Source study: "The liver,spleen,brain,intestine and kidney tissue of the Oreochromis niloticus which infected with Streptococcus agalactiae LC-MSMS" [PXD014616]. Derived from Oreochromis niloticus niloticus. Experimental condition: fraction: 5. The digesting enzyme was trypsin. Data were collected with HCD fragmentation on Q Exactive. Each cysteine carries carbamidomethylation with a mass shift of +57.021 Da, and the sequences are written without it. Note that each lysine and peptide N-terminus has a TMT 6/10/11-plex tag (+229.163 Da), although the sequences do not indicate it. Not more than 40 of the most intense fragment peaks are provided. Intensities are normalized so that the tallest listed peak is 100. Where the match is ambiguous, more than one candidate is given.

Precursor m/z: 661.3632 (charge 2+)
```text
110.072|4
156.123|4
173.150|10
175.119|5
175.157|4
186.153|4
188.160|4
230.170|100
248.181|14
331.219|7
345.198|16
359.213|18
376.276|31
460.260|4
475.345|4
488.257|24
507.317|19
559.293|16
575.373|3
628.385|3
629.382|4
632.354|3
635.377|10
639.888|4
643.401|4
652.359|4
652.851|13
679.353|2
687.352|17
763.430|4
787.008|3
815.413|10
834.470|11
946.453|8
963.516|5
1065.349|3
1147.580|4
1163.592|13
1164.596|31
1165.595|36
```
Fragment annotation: y1 +K (376.276), y2 +M (507.317), y3 +Q (635.377), y4 +Q (763.430), y5 +A (834.470), y6 +E (963.516), b1 +E (359.213), b2 +E (488.257), b3 +A (559.293), b4 +Q (687.352), b5 +Q (815.413), b6 +M (946.453), a1 (331.219), a2 (460.260), prec-H2O++ (652.359), prec-NH3++ (652.851), cleaved tag (230.170)
Top hit: EEAQQMK (0.99)
PTMs: only the fixed ones | Formula: C50[13C]8H98N12[15N]2O18S | Mass error: +0.4 ppm | Explained intensity: 62% | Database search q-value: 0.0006 | Taxon: Oreochromis niloticus | Precursor neutral mass: 1320.712 Da